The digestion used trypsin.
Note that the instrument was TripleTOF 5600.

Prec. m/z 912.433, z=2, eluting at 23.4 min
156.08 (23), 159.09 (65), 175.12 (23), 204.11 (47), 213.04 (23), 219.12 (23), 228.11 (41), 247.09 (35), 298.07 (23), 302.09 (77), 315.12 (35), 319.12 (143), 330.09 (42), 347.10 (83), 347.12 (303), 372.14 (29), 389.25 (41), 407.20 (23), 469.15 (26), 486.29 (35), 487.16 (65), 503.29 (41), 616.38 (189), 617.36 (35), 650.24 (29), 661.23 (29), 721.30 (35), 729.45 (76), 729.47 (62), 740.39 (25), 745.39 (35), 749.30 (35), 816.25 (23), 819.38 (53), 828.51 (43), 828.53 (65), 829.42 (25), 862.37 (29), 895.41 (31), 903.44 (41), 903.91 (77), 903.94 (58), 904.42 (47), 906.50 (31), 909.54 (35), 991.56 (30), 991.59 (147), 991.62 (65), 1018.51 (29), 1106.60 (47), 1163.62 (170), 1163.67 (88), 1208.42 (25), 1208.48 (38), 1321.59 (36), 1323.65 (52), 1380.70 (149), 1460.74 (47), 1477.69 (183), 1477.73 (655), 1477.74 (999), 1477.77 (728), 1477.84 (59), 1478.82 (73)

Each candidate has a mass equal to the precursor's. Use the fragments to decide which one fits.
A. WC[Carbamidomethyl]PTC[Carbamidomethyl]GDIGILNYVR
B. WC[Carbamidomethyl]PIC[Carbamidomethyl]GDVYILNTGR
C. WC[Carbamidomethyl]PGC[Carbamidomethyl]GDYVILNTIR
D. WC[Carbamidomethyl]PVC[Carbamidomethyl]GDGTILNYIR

WC[Carbamidomethyl]PGC[Carbamidomethyl]GDYVILNTIR, option C.

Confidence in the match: 99%
Interpreted peaks:
- 159.09: imm(W)
- 175.12: y_1
- 319.12: a_2
- 347.12: b_2
- 389.25: y_3
- 487.16: PGC[Carbamidomethyl]GD internal
- 503.29: y_4
- 616.38: y_5
- 661.23: b_5
- 729.47: y_6
- 828.53: y_7
- 903.44: precursor-H2O++
- 903.91: precursor-NH3++
- 903.94: precursor-H2O++ isotope
- 991.59: y_8
- 1208.48: b_10
- 1321.59: b_11
- 1323.65: y_11
- 1380.70: y_12
- 1460.74: y_13-NH3
- 1477.74: y_13